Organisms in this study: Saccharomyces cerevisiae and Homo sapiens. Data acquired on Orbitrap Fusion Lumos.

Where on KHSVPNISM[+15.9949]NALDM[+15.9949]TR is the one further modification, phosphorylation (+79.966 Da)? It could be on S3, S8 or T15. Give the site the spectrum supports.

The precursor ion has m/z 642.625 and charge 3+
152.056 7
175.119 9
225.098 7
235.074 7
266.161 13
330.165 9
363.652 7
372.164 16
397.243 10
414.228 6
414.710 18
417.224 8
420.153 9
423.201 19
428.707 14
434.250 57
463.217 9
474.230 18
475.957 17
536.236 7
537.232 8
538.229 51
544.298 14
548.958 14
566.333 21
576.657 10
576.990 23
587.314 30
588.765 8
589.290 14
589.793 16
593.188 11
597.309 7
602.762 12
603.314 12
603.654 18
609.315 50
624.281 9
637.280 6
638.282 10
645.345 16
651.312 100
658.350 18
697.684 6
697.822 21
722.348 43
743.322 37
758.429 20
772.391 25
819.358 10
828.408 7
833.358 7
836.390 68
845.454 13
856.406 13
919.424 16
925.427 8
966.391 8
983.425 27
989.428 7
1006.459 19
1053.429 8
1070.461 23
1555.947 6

Take b6++ at 372.164, y12++ at 697.822 and y9 at 1070.461: this evidence fits S3 and not S8. What is seen for y4 at 538.229, y5 at 651.312 and y7 at 836.390 fits S3 and does not fit T15. The modification is on S3: KHS[+79.9663]VPNISM[+15.9949]NALDM[+15.9949]TR.

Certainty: very strong
Ions assigned: 175.119 -> y1, 235.074 -> int(SM[+15.9949]), 266.161 -> b2, 363.652 -> b6-NH3++, 372.164 -> b6++, 420.153 -> int(SM[+15.9949]NA), 423.201 -> y3, 428.707 -> b7++, 434.250 -> b4-H3PO4, 463.217 -> b8-H2O++, 474.230 -> y4-CH4SO, 537.232 -> b9-NH3++, 538.229 -> y4, 587.314 -> y5-CH4SO, 589.290 -> b11-H3PO4++, 589.793 -> b11-H3PO4++ 13C, 602.762 -> b10++, 638.282 -> b11++, 645.345 -> b6-H3PO4, 651.312 -> y5, 658.350 -> y6-CH4SO, 697.822 -> y12++, 722.348 -> y6, 743.322 -> b6, 758.429 -> b7-H3PO4, 772.391 -> y7-CH4SO, 819.358 -> y7-NH3, 828.408 -> a7, 836.390 -> y7, 845.454 -> b8-H3PO4, 856.406 -> b7, 919.424 -> y8-CH4SO, 925.427 -> b8-H2O, 966.391 -> y8-NH3, 983.425 -> y8, 1006.459 -> y9-CH4SO, 1053.429 -> y9-NH3, 1070.461 -> y9